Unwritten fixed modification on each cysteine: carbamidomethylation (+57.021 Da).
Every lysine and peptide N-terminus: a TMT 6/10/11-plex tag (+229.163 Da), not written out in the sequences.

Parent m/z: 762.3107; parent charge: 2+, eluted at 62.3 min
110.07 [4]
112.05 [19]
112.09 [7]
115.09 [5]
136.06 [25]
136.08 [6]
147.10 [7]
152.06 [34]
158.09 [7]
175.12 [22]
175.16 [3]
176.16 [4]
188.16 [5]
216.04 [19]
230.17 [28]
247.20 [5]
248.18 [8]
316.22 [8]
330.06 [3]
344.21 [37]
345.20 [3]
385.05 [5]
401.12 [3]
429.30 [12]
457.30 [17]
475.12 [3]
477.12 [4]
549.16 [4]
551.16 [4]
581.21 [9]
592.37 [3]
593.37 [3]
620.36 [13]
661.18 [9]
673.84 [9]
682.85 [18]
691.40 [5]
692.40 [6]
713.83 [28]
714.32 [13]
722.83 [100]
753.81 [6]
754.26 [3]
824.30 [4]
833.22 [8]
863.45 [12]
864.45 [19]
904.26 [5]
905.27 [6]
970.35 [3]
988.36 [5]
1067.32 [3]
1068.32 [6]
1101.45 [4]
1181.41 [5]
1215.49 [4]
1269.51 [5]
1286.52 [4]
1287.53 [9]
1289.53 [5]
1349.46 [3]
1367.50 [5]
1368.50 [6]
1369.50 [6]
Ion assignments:
344.21 → b1
230.17 → tag ion
175.12 → y1
216.04 → imm(Y(ph))
457.30 → b2
620.36 → b3
863.45 → b6
429.30 → a2
661.18 → y3
316.22 → a1
833.22 → y5
158.09 → y1-NH3
112.09 → imm(R-NH3)
136.08 → imm(Y)
905.27 → y6+i
904.26 → y6
691.40 → b4
401.12 → y2-NH3
1067.32 → y7
592.37 → a3
Possible sequences:
1) NLYAGDY[Phospho]Y[Phospho]R (high)
PTMs: phosphorylation on Y7 and phosphorylation on Y8
Chemical formula: C60[13C]4H93N14[15N]O24P2
Monoisotopic mass: 1522.6098 Da
Precursor error: -1.9 ppm
Explained intensity: 35%
Bond coverage: 6 of 8
Source protein: Epithelial discoidin domain-containing receptor 1 (DDR1, Q08345)
Position in protein: 790-798
Organism: Homo sapiens

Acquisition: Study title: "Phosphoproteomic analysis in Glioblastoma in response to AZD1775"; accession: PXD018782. Species: Homo sapiens. Sample conditions: strain: patient-derived xenograft line GBM22; material: glioblastoma xenograft tumour tissue; health: glioblastoma; method: TMT6plex labelling. Digestion: trypsin. The method of fragmentation was HCD.